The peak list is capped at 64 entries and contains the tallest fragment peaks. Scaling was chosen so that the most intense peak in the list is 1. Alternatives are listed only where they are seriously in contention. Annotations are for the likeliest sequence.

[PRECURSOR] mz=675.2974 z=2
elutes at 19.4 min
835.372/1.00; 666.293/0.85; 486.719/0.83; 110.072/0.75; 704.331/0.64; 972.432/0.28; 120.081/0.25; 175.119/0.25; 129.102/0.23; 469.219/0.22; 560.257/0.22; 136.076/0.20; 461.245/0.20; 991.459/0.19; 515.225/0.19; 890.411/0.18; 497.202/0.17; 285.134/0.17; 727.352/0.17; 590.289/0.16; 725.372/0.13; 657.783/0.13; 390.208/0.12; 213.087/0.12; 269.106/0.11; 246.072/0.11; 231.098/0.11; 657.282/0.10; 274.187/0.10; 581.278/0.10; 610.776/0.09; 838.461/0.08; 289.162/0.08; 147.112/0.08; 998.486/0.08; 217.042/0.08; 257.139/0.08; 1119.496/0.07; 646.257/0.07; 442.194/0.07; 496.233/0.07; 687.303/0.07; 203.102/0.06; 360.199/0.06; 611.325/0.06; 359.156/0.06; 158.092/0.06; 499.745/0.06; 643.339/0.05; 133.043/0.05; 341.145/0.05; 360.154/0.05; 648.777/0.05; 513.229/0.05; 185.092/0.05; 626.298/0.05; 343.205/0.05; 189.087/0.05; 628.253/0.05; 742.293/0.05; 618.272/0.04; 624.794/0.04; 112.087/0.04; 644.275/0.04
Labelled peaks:
175.119,y1 +R
289.162,y3 +GG
390.208,y4 +T
461.245,y5 +A
590.289,y6 +E
704.331,y7 +N
835.372,y8 +M
972.432,y9 +H
486.719,y9++
1119.496,y10 +F
560.257,y10++
610.776,y11++ +T
231.098,b2 +ET
515.225,b4 +FH
158.092,y1-NH3
687.303,y7-NH3
213.087,b2-H2O
360.154,b3-H2O
628.253,b5-H2O
742.293,b6-H2O
203.102,a2
666.293,precursor-H2O++
257.139,int(FH-CO)
269.106,int(HM)
285.134,int(FH)
359.156,int(EATG)
110.072,Imm-H
112.087,Imm-R-NH3
120.081,Imm-F
Proposed peptide: ETFHMNEATGGR (0.99)
Calculated monoisotopic mass: 1348.5830 Da
Precursor error: -2.0 ppm
Backbone bonds with an ion: 10 of 11
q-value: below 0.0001
Observed mass: 1348.580 Da

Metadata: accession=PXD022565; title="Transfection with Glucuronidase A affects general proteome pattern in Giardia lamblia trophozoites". Species of origin: Giardia duodenalis assemblage B. Experimental condition: strain: WBC6; material: trophozoites; genotype: wild type (untransfected); medium: modified TYI-S-33. The digest was prepared with trypsin. MS instrument: Q Exactive HF | fragmentation: HCD.